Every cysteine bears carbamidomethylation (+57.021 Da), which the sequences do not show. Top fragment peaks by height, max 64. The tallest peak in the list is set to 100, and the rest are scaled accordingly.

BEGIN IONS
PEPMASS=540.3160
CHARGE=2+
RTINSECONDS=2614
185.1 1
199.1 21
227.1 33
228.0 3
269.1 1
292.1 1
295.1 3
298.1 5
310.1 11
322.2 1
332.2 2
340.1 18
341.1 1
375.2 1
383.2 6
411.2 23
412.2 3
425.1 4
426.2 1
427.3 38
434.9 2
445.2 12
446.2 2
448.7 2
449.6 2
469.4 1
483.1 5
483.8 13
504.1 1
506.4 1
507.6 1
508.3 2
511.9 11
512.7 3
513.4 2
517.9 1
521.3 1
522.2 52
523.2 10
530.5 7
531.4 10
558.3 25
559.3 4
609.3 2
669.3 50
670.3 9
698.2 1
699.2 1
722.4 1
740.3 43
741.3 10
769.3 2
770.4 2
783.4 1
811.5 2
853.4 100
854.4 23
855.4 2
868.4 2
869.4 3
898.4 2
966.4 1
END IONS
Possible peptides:
- IIIAFPRSY 0.99
Modified residues: none; Calculated mass: 1078.6175 Da; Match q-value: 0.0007; Termini: one end was not made by the enzyme
Fragment annotation: 199.1 -> a2, 227.1 -> b2, 340.1 -> b3, 383.2 -> a4, 411.2 -> b4, 412.2 -> b4 M+1, 425.1 -> y3, 426.2 -> y3 M+1, 427.3 -> y7^2, 483.8 -> y8^2, 522.2 -> y4, 523.2 -> y4 M+1, 531.4 -> parent-H2O^2, 558.3 -> b5, 559.3 -> b5 M+1, 669.3 -> y5, 670.3 -> y5 M+1, 740.3 -> y6, 741.3 -> y6 M+1, 853.4 -> y7, 854.4 -> y7 M+1

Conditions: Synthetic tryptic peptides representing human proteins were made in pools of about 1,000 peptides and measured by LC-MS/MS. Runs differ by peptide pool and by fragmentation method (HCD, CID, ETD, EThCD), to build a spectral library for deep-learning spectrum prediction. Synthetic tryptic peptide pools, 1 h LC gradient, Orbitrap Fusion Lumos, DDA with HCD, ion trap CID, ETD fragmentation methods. The sample: run type: standard; material: synthetic tryptic peptide pool. Peptides were fragmented with CID. MS2 resolution: low (0.5 m/z tolerance). Source: synthetic peptides.